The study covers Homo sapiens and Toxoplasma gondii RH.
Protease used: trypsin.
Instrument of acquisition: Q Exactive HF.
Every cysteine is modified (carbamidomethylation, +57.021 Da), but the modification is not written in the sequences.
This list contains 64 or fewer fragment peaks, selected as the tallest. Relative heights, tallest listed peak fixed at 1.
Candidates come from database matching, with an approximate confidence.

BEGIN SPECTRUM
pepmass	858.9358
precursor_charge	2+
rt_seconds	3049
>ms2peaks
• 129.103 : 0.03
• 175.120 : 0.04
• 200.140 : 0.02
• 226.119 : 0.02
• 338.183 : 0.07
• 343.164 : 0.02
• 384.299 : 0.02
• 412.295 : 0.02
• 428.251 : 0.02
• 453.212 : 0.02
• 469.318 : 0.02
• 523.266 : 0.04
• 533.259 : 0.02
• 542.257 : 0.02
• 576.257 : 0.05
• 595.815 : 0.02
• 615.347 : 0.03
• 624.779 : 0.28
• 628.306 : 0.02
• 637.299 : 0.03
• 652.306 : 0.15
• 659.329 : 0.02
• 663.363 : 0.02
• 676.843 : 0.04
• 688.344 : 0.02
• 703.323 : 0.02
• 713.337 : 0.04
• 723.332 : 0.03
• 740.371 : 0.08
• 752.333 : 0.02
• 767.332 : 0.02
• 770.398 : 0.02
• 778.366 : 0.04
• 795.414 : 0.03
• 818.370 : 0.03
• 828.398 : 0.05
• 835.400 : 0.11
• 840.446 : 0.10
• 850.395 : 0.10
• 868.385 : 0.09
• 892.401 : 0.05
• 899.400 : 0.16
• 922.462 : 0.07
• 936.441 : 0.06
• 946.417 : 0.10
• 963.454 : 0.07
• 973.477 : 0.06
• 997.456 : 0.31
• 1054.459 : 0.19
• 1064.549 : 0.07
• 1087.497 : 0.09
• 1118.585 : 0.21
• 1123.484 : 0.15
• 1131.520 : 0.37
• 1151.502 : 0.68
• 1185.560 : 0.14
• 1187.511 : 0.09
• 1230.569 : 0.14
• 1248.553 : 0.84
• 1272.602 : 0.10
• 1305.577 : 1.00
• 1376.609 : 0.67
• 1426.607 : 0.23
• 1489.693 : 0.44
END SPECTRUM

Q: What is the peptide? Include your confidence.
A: KVLAGPPGETDEYQGR [99%]

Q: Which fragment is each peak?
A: y1 = 175.120 | int(AGP) = 226.119 | a4 = 384.299 | b4 = 412.295 | b5 = 469.318 | y4 = 523.266 | y10++ = 576.257 | y11++ = 624.779 | y5 = 652.306 | y6 = 767.332 | y7 = 868.385 | y9 = 1054.459 | y10 = 1151.502 | y11 = 1248.553 | y12 = 1305.577 | y13 = 1376.609 | y14 = 1489.693

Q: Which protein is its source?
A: orotate phosphoribosyltransferase (BN1205_074590, B9PKU3, Toxoplasma gondii), residues 16 to 31.